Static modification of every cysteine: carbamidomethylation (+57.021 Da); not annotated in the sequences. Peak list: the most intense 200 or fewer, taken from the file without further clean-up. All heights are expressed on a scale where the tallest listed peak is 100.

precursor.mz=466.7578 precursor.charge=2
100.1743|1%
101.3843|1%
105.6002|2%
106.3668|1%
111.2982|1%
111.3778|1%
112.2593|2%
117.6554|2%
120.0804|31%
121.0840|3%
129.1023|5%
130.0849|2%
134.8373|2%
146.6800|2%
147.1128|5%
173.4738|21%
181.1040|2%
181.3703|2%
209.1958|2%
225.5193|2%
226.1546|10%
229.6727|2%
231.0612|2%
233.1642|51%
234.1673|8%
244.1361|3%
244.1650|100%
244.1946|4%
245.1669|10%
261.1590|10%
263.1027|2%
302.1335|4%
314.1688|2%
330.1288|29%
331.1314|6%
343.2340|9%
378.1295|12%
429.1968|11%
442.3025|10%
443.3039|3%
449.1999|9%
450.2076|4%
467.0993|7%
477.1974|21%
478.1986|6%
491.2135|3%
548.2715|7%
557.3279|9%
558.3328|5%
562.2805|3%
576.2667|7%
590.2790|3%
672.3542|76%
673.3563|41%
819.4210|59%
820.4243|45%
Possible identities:
1. LFDDVVPK [99%]
Calculated monoisotopic mass: 931.5015 Da
Error: -0.5 ppm
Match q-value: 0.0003
Marked peaks:
- 244.1650: y2
- 672.3542: y6
- 819.4210: y7
- 233.1642: a2
- 820.4243: y7 iso1
- 673.3563: y6 iso1
- 120.0804: F immonium
- 330.1288: internal DDV
- 477.1974: internal FDDV
- 378.1295: internal FDD
- 429.1968: internal DDVV
- 226.1546: y2-H2O
- 261.1590: b2
- 245.1669: y2 iso1
- 442.3025: y4
- 343.2340: y3
- 557.3279: y5
- 234.1673: a2 iso1
- 331.1314: internal DDV iso1
- 478.1986: internal FDDV iso1
- 147.1128: y1
- 558.3328: y5 iso1
- 129.1023: y1-H2O
- 590.2790: b5
- 491.2135: b4
- 443.3039: y4 iso1
- 121.0840: F immonium iso1
- 231.0612: internal DD
- 130.0849: y1-NH3
- 263.1027: internal FD
- 314.1688: internal DVV

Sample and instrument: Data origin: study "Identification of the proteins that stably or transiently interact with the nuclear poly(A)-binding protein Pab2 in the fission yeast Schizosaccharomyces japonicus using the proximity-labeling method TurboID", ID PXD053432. Species: Schizosaccharomyces japonicus. Experimental condition: material: vegetative cells; genotype: Pab2-TurboID fusion; treatment: bait: Pab2-TurboID proximity labeling; extract: streptavidin enrichment of biotinylated proteins. Enzyme: trypsin. The instrument in this experiment was Orbitrap Fusion; ions were fragmented by HCD.